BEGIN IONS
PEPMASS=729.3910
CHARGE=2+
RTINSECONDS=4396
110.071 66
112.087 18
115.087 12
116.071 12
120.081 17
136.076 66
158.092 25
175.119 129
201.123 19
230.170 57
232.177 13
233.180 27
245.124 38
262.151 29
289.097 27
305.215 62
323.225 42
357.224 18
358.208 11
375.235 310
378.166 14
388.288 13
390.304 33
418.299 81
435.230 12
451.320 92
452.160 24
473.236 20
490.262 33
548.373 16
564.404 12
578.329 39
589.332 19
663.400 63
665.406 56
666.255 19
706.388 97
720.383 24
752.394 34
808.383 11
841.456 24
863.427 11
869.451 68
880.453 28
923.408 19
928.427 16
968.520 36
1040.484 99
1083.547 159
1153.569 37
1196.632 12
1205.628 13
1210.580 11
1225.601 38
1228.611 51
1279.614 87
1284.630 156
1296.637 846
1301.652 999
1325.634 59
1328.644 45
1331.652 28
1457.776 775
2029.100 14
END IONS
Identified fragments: 112.09: immonium R-NH3 | 136.08: immonium Y | 158.09: y1-NH3 | 175.12: y1 | 245.12: y2-NH3 | 262.15: y2 | 305.22: whole tag | 357.22: y3-H2O | 358.21: y3-NH3 | 375.24: y3 | 378.17: int YVD | 390.30: a1 | 418.30: b1 | 452.16: int C(+57.02)QY | 473.24: y4-NH3 | 490.26: y4 | 578.33: b2 | 589.33: y5 | 706.39: b3 | 720.38: precursor-H2O(2+) | 752.39: y6 | 841.46: a4 | 863.43: y7-NH3 | 869.45: b4 | 880.45: y7 | 968.52: b5 | 1040.48: y8 | 1083.55: b6 | 1196.63: b7 | 1457.78: precursor
Sequence: (+304.21)-LC(+57.02)QYVDISR
Posterior probability: 99%
Modified residues: a TMTpro tag on the N-terminus and carbamidomethylation on C2
Chemical formula: C57[13C]7H105N15[15N]2O19S
Precursor error: +0.4 ppm
Matched intensity: 44%
Cleavages seen: 8 of 8
Residues the ladder does not order: none

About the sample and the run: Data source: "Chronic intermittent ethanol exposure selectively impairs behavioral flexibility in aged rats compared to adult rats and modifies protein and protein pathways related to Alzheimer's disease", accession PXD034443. The material is from Rattus norvegicus. Protease for the digest: trypsin. The instrument in this experiment was Q Exactive HF.